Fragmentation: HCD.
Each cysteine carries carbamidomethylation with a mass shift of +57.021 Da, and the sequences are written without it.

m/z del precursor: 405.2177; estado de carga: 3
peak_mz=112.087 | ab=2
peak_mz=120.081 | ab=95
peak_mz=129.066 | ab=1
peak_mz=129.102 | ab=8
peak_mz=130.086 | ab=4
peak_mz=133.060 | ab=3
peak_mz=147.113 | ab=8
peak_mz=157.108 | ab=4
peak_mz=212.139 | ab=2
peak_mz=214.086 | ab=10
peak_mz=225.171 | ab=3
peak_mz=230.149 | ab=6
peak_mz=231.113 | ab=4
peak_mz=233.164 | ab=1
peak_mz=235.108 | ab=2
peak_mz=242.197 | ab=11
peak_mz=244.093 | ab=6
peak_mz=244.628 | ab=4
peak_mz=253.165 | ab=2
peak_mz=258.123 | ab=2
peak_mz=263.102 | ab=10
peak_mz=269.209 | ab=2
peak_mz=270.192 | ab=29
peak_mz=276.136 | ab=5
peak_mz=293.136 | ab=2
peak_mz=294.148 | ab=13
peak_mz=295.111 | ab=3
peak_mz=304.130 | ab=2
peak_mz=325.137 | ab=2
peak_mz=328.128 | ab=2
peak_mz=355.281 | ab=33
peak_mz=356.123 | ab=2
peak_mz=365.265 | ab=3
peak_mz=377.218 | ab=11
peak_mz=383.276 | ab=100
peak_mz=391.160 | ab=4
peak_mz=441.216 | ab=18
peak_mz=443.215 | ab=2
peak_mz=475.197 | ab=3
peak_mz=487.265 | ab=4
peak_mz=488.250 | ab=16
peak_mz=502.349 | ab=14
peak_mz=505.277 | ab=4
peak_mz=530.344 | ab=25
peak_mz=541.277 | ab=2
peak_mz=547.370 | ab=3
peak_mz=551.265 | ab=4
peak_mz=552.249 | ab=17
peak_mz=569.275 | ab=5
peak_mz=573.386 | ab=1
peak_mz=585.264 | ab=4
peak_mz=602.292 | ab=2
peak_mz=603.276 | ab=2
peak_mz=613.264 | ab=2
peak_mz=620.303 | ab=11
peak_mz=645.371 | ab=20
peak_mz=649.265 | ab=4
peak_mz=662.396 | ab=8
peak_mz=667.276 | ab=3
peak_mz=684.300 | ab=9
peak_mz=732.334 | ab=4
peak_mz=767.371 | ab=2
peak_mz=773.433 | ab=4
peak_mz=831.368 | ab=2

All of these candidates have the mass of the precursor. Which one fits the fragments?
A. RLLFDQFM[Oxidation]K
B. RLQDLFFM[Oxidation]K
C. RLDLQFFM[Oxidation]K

A, RLLFDQFM[Oxidation]K. Matching b and y ions: 11 for A, 5 for B and 5 for C.

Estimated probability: 99%
Identified fragments: 147.113 y1; 294.148 y2; 441.216 y3; 569.275 y4; 684.300 y5; 831.368 y6; 270.192 b2; 383.276 b3; 530.344 b4; 645.371 b5; 773.433 b6; 129.102 y1-H2O; 130.086 y1-NH3; 230.149 y2-CH4SO; 276.136 y2-H2O; 377.218 y3-CH4SO; 505.277 y4-CH4SO; 551.265 y4-H2O; 552.249 y4-NH3; 620.303 y5-CH4SO; 667.276 y5-NH3; 767.371 y6-CH4SO; 253.165 b2-NH3; 365.265 b3-H2O; 242.197 a2; 355.281 a3; 502.349 a4; 235.108 int FD-CO; 244.093 int DQ; 263.102 int FD; 295.111 int FM[Oxidation]; 391.160 int FDQ; 112.087 Imm-R-NH3; 120.081 Imm-F